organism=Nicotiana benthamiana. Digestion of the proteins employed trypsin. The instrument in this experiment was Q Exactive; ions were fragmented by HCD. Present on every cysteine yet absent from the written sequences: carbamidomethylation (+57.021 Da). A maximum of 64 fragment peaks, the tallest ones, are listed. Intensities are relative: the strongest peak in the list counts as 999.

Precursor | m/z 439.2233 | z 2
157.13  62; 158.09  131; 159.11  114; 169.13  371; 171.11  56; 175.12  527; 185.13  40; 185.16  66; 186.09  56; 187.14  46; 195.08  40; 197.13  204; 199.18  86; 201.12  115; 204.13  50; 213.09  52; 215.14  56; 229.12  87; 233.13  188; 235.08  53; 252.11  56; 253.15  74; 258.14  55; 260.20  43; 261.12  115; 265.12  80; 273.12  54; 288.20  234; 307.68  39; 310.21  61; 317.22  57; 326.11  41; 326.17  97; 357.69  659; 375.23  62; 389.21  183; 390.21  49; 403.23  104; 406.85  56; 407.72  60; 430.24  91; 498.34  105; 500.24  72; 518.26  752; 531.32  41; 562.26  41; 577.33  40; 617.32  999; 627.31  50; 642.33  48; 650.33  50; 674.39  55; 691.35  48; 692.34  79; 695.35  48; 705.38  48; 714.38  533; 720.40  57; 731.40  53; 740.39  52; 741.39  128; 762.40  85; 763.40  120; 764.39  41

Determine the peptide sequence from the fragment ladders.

Precursor at m/z 439.2233 and 2+, hence neutral mass 876.432 Da.

y series from the C-terminal end, starting value H2O + H+ (19.018):
y1 175.12: +156.10 = R
y3 389.21: +214.09 = possibly D + V
y4 518.26: +129.05 = E
y5 617.32: +99.06 = V
y6 714.38: +97.06 = P
Remainder from the last y ion to MH+: 163.06 = Y

So far the sequence reads YPVE[214.09]R, with masses in place of the unread parts.

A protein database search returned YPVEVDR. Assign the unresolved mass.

214.09 = VD (calculated 214.095)
Calculated mass 876.434 Da; observed 876.432 Da.

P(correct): 0.99
What each peak is: y1-NH3 158.09 | internal-PV-CO 169.13 | y1 175.12 | internal-PV 197.13 | internal-VE-CO 201.12 | internal-VE 229.12 | a2 233.13 | b2 261.12 | y2-NH3 273.12 | internal-PVE 326.17 | y6^2 357.69 | y3 389.21 | y4-H2O 500.24 | y4 518.26 | y5 617.32 | y6 714.38